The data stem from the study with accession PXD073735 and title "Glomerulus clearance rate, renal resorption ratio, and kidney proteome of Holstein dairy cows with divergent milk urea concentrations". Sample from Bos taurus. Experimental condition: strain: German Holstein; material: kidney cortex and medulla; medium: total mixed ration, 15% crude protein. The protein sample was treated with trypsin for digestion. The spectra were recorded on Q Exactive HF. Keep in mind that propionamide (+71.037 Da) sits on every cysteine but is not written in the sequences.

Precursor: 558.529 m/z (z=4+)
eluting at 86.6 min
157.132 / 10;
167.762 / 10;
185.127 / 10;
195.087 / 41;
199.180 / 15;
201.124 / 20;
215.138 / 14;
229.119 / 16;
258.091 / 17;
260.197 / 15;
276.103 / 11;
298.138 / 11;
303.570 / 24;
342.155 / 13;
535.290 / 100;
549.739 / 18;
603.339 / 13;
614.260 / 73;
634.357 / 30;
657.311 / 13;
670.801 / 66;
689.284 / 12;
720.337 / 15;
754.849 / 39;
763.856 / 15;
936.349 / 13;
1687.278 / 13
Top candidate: GHFQNTEFHELVSAVGSMLK
Match probability: 99%
PTMs: none | Formula: C99H151N27O30S | Bond coverage: 10 of 19 | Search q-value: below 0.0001 | From protein: Serine hydrolase RBBP9 (RBBP9, A0AAA9SZ65) | Location: 164-183 | Neutral mass: 2230.087 Da | Residues whose order the peaks leave open: G1-H2, Q4-H9, G16-M18, L19-K20
Peak assignments:
157.132 / 10 <unassigned>;
167.762 / 10 <unassigned>;
185.127 / 10 <unassigned>;
195.087 / 41 <b2>;
199.180 / 15 <unassigned>;
201.124 / 20 <unassigned>;
215.138 / 14 <unassigned>;
229.119 / 16 <unassigned>;
258.091 / 17 <int GSM-18>;
260.197 / 15 <y2>;
276.103 / 11 <int GSM>;
298.138 / 11 <unassigned>;
303.570 / 24 <unassigned>;
342.155 / 13 <b3>;
535.290 / 100 <y5>;
549.739 / 18 <b9^2>;
603.339 / 13 <unassigned>;
614.260 / 73 <b10^2>;
634.357 / 30 <y6>;
657.311 / 13 <unassigned>;
670.801 / 66 <b11^2>;
689.284 / 12 <unassigned>;
720.337 / 15 <b12^2>;
754.849 / 39 <b13-18^2>;
763.856 / 15 <b13^2>;
936.349 / 13 <unassigned>;
1687.278 / 13 <unassigned>